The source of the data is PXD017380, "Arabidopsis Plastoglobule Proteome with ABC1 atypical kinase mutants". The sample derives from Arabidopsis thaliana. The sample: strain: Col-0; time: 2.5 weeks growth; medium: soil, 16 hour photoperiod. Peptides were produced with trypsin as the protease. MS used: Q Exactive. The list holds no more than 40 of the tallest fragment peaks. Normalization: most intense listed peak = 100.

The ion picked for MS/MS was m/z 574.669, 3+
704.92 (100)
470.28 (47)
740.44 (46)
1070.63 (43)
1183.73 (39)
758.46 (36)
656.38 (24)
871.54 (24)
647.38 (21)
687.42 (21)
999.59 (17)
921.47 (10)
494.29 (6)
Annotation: y11 2+ (656.38), y5 (687.42), y12 2+ (704.92), y13 2+ (740.44), y6 (758.46), y7 (871.54), y8 (999.59), y9 (1070.63), y10 (1183.73)
Suggested sequence: LEAPQLAQIAK(cam)QVQK (prob. 0.65) / LEAPQLAQIAKQVQK(cam) (prob. 0.05)
Precursor neutral mass: 1720.985 Da